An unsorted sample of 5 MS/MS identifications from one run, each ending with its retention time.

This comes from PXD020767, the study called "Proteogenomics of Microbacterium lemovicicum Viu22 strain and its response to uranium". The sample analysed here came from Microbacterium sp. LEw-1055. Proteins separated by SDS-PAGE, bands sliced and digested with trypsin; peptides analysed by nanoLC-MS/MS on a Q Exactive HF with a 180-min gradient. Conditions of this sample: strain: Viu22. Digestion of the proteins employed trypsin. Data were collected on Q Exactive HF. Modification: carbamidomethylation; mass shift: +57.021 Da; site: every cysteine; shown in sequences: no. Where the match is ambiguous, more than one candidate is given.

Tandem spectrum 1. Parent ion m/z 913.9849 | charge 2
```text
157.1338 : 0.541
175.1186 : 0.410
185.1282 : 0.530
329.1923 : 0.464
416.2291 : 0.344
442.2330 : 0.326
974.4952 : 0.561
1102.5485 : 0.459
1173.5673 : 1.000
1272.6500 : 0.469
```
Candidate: AIAADIVAQGLSEATSPGR
Certainty: 0.99
Marked peaks:
175.12 y1+
329.19 y3+
416.23 y4+
974.50 y10+
1102.55 y11+
1272.65 y13+
185.13 b2+
442.23 b5+
157.13 a2+
tR = 94.8 min

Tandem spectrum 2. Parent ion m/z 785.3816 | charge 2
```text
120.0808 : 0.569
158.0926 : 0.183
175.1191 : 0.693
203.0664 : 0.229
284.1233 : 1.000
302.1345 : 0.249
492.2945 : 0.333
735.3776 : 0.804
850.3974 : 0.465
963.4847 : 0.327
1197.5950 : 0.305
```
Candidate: DSVASFLDGADVAFR
Certainty: 0.99
Marked peaks:
175.12 y1+
492.29 y4+
735.38 y7+
850.40 y8+
963.48 y9+
1197.60 y11+
203.07 b2+
302.13 b3+
158.09 y1-NH3+
284.12 b3-H2O+
120.08 immonium F
tR = 111.2 min

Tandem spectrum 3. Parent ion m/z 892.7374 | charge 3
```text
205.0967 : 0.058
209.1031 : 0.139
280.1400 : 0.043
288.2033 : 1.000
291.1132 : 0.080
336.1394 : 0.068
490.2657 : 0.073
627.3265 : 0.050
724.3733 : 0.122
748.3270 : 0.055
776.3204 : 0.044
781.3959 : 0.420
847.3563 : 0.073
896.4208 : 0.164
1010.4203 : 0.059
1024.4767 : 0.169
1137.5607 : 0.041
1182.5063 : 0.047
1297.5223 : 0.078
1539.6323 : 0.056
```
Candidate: GFMMTAHAYTADQNLQDGPHSDLR
Certainty: 0.99
Marked peaks:
288.20 y2+
490.27 y4+
627.33 y5+
724.37 y6+
781.40 y7+
896.42 y8+
1024.48 y9+
1137.56 y10+
205.10 b2+
336.14 b3+
776.32 b7+
847.36 b8+
1010.42 b9+
1182.51 b11+
1297.52 b12+
1539.63 b14+
748.33 a7+
209.10 internal AH
280.14 internal AHA
tR = 61.5 min

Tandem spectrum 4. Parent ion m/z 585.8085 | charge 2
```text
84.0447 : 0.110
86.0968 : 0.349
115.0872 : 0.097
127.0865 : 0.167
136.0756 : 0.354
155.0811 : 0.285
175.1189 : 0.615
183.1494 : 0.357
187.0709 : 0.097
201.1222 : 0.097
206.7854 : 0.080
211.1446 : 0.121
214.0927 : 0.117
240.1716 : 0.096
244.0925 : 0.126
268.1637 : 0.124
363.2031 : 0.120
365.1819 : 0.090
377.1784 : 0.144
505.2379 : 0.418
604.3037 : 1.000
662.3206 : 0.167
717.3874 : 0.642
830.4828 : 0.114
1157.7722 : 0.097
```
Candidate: ADGPLIVQSDR
Certainty: 0.99
Marked peaks:
175.12 y1+
377.18 y3+
505.24 y4+
604.30 y5+
717.39 y6+
187.07 b2+
244.09 b3+
127.09 internal GP-CO
155.08 internal GP
183.15 internal PL-CO
211.14 internal PL
268.16 internal GPL
84.04 immonium Q-NH3
86.10 immonium L/I
tR = 42.7 min

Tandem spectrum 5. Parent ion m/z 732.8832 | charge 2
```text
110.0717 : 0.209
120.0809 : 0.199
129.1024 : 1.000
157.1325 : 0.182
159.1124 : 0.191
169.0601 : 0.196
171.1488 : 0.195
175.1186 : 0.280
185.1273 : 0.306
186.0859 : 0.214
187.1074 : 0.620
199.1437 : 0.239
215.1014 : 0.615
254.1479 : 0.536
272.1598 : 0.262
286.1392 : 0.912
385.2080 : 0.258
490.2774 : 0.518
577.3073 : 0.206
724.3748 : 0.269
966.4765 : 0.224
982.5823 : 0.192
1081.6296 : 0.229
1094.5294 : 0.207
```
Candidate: LASVQNQFSPAFR
Certainty: 0.99
Marked peaks:
175.12 y1+
490.28 y4+
577.31 y5+
724.37 y6+
966.48 y8+
1094.53 y9+
185.13 b2+
272.16 b3+
254.15 b3-H2O+
157.13 a2+
120.08 immonium F
tR = 66.0 min